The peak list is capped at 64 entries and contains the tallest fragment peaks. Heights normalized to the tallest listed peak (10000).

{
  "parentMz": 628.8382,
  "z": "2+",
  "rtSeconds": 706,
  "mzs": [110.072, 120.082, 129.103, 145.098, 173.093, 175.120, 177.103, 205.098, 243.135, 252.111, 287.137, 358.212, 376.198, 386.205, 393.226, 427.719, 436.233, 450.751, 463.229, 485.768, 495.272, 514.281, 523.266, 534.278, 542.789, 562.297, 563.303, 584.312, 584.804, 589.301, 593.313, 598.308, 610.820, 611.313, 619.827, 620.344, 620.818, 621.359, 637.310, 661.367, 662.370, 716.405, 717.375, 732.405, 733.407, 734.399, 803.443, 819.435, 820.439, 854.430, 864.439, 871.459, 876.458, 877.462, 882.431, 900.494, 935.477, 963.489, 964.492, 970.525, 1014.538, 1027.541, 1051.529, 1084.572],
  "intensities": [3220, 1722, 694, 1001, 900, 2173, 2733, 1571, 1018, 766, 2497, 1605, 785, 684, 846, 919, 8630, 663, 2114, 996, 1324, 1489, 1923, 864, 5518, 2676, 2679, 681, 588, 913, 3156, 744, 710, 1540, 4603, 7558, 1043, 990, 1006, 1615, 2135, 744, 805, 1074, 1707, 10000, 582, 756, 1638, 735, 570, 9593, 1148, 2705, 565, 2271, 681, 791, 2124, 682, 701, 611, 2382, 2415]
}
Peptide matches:
1) ATGGVHNGGLAFR (prob. 0.90)
Cleavages seen: 10 of 12
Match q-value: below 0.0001
Protein: Sulfur carrier protein FdhD (fdhD, A0A8S0W2J8)
Position in protein: 149-161
Organism: Acididesulfobacillus acetoxydans
Precursor neutral mass: 1255.662 Da
Order not shown by the fragments: G8-L10
Explained peaks:
ion	m/z
y7	734.40
y8	871.46
y8^2	436.23
y11^2	542.79
precursor-H2O^2	619.83
immonium H	110.07
y12^2	593.31
b4	287.14
y11	1084.57
y1	175.12
b6	523.27
immonium F	120.08
a5	358.21
y10^2	514.28
a6	495.27
b7	637.31
a2	145.10
y9^2	485.77
y8-NH3^2	427.72
b2	173.09
y11-NH3^2	534.28
y3	393.23
y7-NH3	717.38
y3-NH3	376.20
HN internal	252.11
y8-NH3	854.43
b5	386.21
y9	970.53
y12-H2O^2	584.31
b11	935.48
y10	1027.54
y12-NH3^2	584.80
b10	864.44
Probable second peptide in the scan: IENPSGTAGVVGR [z=2] - b2 243.14, y8 716.41, y9 803.44, y10 900.49, y11 1014.54

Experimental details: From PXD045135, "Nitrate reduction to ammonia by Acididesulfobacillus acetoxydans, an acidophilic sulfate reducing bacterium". Biological source: Acididesulfobacillus acetoxydans. The sample: strain: DSM 29876; material: cells; medium: anoxic basal medium with glycerol and yeast extract; time: mid-exponential phase; treatment: nitrate as electron acceptor (20 mM nitrate). Proteolytic enzyme: trypsin. Instrument: Orbitrap Exploris 480 (fragmentation by HCD).